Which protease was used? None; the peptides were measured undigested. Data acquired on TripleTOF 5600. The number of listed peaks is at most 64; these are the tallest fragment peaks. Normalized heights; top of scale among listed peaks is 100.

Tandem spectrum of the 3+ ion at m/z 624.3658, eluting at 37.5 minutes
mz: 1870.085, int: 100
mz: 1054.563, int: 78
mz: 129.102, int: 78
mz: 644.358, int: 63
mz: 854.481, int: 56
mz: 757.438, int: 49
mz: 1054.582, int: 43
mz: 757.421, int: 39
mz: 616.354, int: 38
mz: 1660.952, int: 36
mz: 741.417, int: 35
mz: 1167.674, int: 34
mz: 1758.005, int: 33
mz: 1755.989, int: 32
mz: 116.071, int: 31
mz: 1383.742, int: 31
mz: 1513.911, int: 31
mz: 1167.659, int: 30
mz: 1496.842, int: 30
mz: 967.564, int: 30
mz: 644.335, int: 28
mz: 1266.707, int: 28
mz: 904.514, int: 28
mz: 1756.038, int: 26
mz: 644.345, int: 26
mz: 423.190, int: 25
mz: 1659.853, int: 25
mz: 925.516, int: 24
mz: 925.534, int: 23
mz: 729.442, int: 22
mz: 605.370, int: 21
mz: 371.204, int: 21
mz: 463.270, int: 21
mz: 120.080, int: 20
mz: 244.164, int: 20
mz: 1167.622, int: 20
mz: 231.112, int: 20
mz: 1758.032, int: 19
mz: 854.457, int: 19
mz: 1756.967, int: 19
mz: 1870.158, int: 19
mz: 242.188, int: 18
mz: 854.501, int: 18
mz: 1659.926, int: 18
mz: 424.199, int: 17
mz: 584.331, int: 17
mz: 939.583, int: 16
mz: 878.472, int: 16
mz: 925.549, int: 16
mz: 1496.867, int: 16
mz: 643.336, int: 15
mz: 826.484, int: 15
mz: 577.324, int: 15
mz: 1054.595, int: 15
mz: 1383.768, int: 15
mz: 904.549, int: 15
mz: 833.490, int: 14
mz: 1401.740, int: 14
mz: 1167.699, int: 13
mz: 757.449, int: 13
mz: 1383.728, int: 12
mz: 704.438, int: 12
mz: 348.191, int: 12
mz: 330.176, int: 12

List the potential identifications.
IPVSRGFPIAEVFTLKP (0.99)

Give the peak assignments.
116.071 y(1), 120.080 imm F, 244.164 y(2), 348.191 internal VFT, 584.331 b(11)^2, 605.370 y(5), 644.358 internal PVSRGF, 704.438 y(6), 729.442 a(7), 757.438 b(7), 833.490 y(7), 854.481 b(8), 904.514 y(8), 939.583 a(9), 967.564 b(9), 1167.659 b(11), 1266.707 b(12), 1496.842 b(14)-18, 1660.952 y(15), 1756.038 b(16), 1758.005 y(16)

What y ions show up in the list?
y1, y2, y5, y6, y7, y8, y15 and y16.

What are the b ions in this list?
b7, b8, b9, b11, b12 and b16.

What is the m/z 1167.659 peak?
m/z 1167.659 is assigned as b(11), that is, the first 11 residues (IPVSRGFPIAE), charge 1+.

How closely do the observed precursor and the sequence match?
The deviation from the calculated m/z of 624.3645 is +2.1 ppm.